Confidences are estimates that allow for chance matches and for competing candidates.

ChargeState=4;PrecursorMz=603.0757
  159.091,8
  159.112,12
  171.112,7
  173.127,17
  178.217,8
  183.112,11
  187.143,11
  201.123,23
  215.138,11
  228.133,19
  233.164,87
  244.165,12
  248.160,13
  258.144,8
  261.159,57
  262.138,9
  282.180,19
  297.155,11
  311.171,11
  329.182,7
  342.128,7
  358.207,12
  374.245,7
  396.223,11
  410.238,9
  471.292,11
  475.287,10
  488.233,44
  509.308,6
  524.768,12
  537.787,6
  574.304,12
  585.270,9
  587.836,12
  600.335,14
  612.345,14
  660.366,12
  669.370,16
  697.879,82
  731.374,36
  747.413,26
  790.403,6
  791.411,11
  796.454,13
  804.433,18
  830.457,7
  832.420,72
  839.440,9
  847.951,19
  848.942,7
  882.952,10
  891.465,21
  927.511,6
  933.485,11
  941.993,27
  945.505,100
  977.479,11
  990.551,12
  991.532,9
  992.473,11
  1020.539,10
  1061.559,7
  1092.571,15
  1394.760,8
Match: ISVAGVTSSNVGYLAH(+57.02)AIHQVTK (confidence 0.75)
Neutral mass: 2408.274 Da
Fragment annotation:
- y2, 248.160
- y4, 475.287
- y5, 612.345
- y8, 990.551
- y10++, 587.836
- y11++, 669.370
- y12, 1394.760
- y12++, 697.879
- y13++, 747.413
- y14++, 804.433
- y15++, 847.951
- y16++, 891.465
- y17++, 941.993
- y18++, 991.532
- b2, 201.123
- y11-H2O++, 660.366
- y15-NH3++, 839.440
- y16-NH3++, 882.952
- y17-NH3++, 933.485
- b2-H2O, 183.112
- b3-H2O, 282.180
- b5-H2O, 410.238
- b6-H2O, 509.308
- a2, 173.127
- VAG internal, 228.133
- SVA internal, 258.144
- QVT-H2O internal, 311.171
- QVT internal, 329.182

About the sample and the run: The sample under study is from Homo sapiens. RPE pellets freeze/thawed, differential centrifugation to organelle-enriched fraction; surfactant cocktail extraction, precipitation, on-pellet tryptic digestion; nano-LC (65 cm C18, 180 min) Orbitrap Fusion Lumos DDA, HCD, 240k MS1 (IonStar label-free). Conditions of this sample: material: retinal pigment epithelium, organelle-enriched fraction; clinical group: early AMD (Minnesota Grading System stage 2). Proteins were subjected to digestion with trypsin. Data acquired on Orbitrap Fusion Lumos.